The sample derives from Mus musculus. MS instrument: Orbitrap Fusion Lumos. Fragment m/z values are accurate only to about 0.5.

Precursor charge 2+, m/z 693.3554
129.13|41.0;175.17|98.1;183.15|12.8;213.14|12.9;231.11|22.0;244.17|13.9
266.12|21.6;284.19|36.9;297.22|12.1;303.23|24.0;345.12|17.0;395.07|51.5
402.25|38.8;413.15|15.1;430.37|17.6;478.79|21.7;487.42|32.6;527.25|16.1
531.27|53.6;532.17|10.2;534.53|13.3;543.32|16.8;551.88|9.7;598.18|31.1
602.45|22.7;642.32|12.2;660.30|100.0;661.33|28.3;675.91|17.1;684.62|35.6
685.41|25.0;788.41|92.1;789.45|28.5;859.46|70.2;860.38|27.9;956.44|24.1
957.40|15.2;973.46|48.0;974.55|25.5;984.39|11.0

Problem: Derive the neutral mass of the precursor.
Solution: Neutral mass: 1384.696 Da; formula: (m/z − 1.00728) × 2.

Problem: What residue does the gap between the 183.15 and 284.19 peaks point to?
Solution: The spacing comes out at 101.04. That corresponds to threonine (T), residue mass 101.05.

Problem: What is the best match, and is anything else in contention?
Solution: (-nh3)-QATENAKEEVKR [0.99]

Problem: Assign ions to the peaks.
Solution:
175.17: y1
303.23: y2
402.25: y3
531.27: y4
660.30: y5
788.41: y6
859.46: y7
430.37: y7 2+
973.46: y8
487.42: y8 2+
551.88: y9 2+
602.45: y10 2+
183.15: b2
284.19: b3
413.15: b4
527.25: b5
598.18: b6
984.39: b9
642.32: y5-H2O
956.44: y8-NH3
266.12: b3-H2O
395.07: b4-H2O
684.62: p-H2O 2+
532.17: y4 iso1
661.33: y5 iso1
789.45: y6 iso1
860.38: y7 iso1
957.40: y8-NH3 iso1
974.55: y8 iso1

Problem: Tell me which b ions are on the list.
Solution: b2, b3, b4, b5, b6 and b9.